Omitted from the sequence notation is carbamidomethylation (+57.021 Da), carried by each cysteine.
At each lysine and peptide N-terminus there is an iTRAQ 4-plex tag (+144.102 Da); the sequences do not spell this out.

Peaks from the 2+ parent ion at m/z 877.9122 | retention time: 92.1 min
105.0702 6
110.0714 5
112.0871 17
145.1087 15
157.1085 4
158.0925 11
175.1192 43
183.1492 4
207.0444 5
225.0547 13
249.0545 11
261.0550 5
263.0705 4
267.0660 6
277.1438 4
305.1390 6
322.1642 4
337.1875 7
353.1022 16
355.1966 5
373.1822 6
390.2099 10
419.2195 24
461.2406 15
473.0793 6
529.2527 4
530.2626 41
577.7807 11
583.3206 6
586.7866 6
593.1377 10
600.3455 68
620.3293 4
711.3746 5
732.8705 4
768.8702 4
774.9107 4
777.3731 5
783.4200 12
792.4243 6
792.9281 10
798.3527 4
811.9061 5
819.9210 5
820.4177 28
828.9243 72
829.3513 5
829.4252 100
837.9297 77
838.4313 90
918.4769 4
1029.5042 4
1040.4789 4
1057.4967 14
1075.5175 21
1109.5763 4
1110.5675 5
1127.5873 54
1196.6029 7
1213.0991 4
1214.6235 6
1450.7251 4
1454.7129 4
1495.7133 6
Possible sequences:
1. CRS[Phospho]PGMLEPLGSAR (99%)
Chemical formula: C66[13C]3H120N22[15N]O24PS2 | Calculated monoisotopic mass: 1753.8127 Da | Intensity explained: 54% | Bonds covered: 6 of 13 | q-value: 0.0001 | Source protein: Serine/arginine repetitive matrix protein 2 (Srrm2, Q8BTI8) | Residues: 2082-2095 | Species: Mus musculus | Measured neutral mass: 1753.810 Da
Marked peaks:
y1 175.1192
y4 390.2099
y6 600.3455
y11 1127.5873
b1 305.1390
b2 461.2406
y1-H2O 157.1085
y1-NH3 158.0925
y4-NH3 373.1822
y6-NH3 583.3206
y7-H2O 711.3746
y11-H2O 1109.5763
y11-NH3 1110.5675
y12-H3PO4 1196.6029
b3-H3PO4 530.2626
b8-H3PO4 1057.4967
b8-H3PO4++ 529.2527
b9-H3PO4++ 577.7807
a1 277.1438
prec-H3PO4++ 828.9243
int PLGS 355.1966
imm(R-NH3) 112.0871
intact tag 145.1087
prec-H3PO4++ isotope 829.4252

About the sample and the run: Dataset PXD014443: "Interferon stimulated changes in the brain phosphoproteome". Biological source: Mus musculus. Recorded for this sample: material: primary astrocytes; extract: singly phosphorylated peptides; fraction: 2. Protease for the digest: trypsin. The instrument used was Q Exactive.